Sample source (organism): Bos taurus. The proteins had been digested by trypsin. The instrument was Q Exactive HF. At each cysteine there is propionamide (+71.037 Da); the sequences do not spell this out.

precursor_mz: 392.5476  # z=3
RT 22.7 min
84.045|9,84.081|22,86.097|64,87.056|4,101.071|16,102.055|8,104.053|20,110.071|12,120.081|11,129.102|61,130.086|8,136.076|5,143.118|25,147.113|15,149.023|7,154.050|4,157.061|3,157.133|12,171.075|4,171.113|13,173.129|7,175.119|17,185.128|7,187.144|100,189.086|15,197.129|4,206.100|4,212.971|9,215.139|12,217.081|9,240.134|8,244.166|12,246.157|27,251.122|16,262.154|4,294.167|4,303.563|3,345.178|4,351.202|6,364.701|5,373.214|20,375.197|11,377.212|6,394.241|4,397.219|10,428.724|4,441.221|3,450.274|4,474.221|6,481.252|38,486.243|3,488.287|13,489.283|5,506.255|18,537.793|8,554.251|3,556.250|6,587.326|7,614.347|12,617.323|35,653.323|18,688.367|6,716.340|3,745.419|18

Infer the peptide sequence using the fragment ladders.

The precursor at m/z 392.5476 with charge 3+ has a neutral mass of 1174.621 Da.

The y series goes from the C-terminus, and its starting value is water plus a proton (19.018):
y1 175.119: +156.101 = R
y2 246.157: +71.038 = A
y3 375.197: +129.040 = E
y4 488.287: +113.090 = L/I
y5 617.323: +129.036 = E
y6 745.419: +128.096 = K
Last y ion to MH+: 430.21 = a gap of unknown composition

Partial sequence: <430.21>KELEAR. L stands for leucine or isoleucine, which have the same mass.

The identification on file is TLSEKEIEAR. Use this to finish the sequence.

430.21 Da is TLSE, whose residues add up to 430.206.
The whole peptide comes to 1174.619 Da, against 1174.621 measured.

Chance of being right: 99%
Identified fragments:
- immonium E-H2O, 84.045
- immonium K-NH3, 84.081
- immonium L/I, 86.097
- immonium E, 102.055
- y1, 175.119
- a2, 187.144
- internal SE-CO, 189.086
- b2-H2O, 197.129
- b2, 215.139
- internal SE, 217.081
- y2, 246.157
- internal SEK, 345.178
- y6-NH3++, 364.701
- y6++, 373.214
- y3, 375.197
- y7-H2O++, 428.724
- internal SEKE, 474.221
- y8++, 481.252
- y4, 488.287
- y9++, 537.793
- y5, 617.323
- y6, 745.419